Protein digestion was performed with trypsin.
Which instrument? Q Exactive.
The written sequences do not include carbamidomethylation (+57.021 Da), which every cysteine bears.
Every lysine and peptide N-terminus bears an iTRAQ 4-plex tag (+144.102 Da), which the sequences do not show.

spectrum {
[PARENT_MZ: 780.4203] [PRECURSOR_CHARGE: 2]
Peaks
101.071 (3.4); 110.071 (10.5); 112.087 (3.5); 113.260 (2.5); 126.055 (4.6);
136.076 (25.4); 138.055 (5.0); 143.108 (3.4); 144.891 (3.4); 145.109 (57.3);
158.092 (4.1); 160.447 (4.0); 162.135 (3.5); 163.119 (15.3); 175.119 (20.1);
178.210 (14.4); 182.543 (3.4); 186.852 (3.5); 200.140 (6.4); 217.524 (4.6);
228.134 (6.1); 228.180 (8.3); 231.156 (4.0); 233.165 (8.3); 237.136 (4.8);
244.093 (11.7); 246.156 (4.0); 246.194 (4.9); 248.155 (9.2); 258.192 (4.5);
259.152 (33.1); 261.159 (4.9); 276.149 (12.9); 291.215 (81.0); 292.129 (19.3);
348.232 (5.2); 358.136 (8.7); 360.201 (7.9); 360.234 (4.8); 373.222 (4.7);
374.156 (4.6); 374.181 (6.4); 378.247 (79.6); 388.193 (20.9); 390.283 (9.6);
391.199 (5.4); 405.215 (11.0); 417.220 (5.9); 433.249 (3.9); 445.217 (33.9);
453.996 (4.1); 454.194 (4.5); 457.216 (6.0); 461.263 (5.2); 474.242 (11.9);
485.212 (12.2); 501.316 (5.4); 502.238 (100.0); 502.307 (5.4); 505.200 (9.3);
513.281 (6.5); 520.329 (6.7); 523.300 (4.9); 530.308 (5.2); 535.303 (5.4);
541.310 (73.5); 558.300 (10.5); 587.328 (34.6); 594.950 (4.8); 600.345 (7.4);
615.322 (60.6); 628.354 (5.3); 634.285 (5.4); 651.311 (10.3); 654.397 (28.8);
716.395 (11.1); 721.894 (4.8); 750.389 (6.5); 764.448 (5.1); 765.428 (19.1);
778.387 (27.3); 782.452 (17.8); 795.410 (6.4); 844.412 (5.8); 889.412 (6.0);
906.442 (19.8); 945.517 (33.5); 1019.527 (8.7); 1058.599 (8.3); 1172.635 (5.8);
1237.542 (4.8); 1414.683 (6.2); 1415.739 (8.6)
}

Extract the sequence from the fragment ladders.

A neutral mass of 1558.826 Da follows from the precursor at m/z 780.4203 with charge 2+.

Here is the y series, read from the C-terminus and starting from water plus a proton (19.018):
y1 291.215: +272.197 = K(+144.10)
y2 378.247: +87.032 = S
y3 541.310: +163.063 = Y
y4 654.397: +113.087 = L/I
y5 782.452: +128.055 = Q
y6 945.517: +163.065 = Y
y7 1058.599: +113.082 = L/I
y8 1172.635: +114.036 = N
Going from the last y ion to the whole peptide (MH+): 387.20 = a gap that may be D + Q, or E + N, or G + W, after taking off the terminal +144.10 (this step gives no order)

From a start of one proton (1.007), the b ions read from the N-terminal end:
b1 259.152: +258.145 = N with the terminal +144.10
b2 388.193: +129.041 = E
b3 502.238: +114.045 = N
b4 615.322: +113.084 = L/I
b5 778.387: +163.065 = Y
b6 906.442: +128.055 = Q
b7 1019.527: +113.085 = L/I
Step from the last b ion to MH+ less water: 522.30 = a stretch that the mass alone does not identify

Match: NENIYQIYSK, calculated mass 1558.823 Da. The steps do not tell L from I, so the letters chosen there are not shown by the ladders.

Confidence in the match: almost certain, 99%
What each peak is: 101.071 imm. Q; 136.076 imm. Y; 145.109 intact tag; 200.140 int. NI-CO; 228.134 int. NI; 231.156 a1; 244.093 int. EN; 259.152 b1; 291.215 y1; 292.129 int. YQ; 360.201 a2; 360.234 y2-H2O; 378.247 y2; 388.193 b2; 391.199 int. NIY; 405.215 int. IYQ; 474.242 a3; 485.212 b3-NH3; 502.238 b3; 523.300 y3-H2O; 541.310 y3; 587.328 a4; 615.322 b4; 654.397 y4; 750.389 a5; 764.448 y5-H2O; 765.428 y5-NH3; 778.387 b5; 782.452 y5; 889.412 b6-NH3; 906.442 b6; 945.517 y6; 1019.527 b7; 1058.599 y7; 1172.635 y8